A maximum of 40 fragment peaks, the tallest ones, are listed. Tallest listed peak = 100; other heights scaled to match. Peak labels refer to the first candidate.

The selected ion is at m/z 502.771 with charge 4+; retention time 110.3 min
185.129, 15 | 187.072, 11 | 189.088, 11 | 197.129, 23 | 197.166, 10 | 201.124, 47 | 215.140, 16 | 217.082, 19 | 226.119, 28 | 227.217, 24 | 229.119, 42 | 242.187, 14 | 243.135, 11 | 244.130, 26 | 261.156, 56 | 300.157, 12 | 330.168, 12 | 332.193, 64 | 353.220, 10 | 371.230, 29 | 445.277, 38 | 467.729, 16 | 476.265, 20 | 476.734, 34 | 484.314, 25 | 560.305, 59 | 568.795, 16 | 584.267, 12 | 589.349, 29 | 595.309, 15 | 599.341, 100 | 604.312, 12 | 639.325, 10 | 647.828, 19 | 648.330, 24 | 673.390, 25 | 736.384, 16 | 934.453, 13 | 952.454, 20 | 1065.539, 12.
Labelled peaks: y2 +NK = 261.156, y3 +A = 332.193, y4 +L = 445.277, y5 +D = 560.305, y6 +I = 673.390, b2 +KL = 242.187, b3 +E = 371.230, b4 +L = 484.314, b6 +D[Cation:Al]L = 736.384, b8 +SE = 952.454, b8++ = 476.734, b9 +L = 1065.539, b10++ +A = 568.795, b11++ +A = 604.312, y2-NH3 = 244.130, b3-H2O = 353.220, b8-H2O = 934.453, b8-H2O++ = 467.729, b11-H2O++ = 595.309, LA internal = 185.129, SE-CO internal = 189.088, LS internal = 201.124, LE-CO internal = 215.140, SE internal = 217.082, ID internal = 229.119, LE internal = 243.135, DLA internal = 300.157, LSE internal = 330.168
Peptide: KLELDLSELAAQIDLANK, carrying an aluminium ion in place of three protons (+23.958 Da) at an undetermined site
Probability correct: 0.90
Next best: none found
Species: Danio rerio

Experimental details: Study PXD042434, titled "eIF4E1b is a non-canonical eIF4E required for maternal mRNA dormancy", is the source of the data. The sample was prepared from Danio rerio. The peptides result from digestion with trypsin. MS2 fragmentation method: HCD.